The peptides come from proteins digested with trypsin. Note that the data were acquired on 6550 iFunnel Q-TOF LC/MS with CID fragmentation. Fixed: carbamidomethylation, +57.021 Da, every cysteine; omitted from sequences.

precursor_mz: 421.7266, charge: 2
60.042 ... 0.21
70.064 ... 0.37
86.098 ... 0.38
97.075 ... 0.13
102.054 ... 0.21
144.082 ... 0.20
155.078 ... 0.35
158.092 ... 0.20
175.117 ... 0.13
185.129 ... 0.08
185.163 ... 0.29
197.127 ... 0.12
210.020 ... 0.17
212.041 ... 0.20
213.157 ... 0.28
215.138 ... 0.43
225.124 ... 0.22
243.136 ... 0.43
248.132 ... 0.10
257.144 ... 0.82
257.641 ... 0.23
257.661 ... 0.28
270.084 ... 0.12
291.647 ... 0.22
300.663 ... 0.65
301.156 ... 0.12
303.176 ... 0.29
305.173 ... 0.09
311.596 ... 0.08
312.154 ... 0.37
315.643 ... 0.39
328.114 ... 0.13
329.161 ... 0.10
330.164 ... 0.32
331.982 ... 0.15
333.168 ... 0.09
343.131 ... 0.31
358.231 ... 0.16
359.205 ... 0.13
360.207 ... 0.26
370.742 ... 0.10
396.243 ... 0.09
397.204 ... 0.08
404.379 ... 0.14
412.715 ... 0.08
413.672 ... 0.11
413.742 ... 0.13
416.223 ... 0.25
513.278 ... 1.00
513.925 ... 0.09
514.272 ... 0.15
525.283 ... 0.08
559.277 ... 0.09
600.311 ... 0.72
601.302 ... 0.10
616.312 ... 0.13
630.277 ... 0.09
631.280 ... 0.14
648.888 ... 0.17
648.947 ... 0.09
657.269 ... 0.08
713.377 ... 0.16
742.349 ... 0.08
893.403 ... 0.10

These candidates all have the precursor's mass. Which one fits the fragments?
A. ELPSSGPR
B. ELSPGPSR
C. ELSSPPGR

Choose B, ELSPGPSR. How many b and y ions match? 5 for A, 9 for B and 7 for C.

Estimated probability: 0.90
Fragment assignments: 175.117 (y1 +R) | 359.205 (y3 +PS) | 416.223 (y4 +G) | 513.278 (y5 +P) | 257.144 (y5 2+) | 600.311 (y6 +S) | 300.663 (y6 2+) | 243.136 (b2 +EL) | 330.164 (b3 +S) | 158.092 (y1-NH3) | 248.132 (y5-H2O 2+) | 225.124 (b2-H2O) | 312.154 (b3-H2O) | 102.054 (a1) | 215.138 (a2) | 412.715 (prec-H2O 2+) | 70.064 (P immonium) | 86.098 (L/I immonium)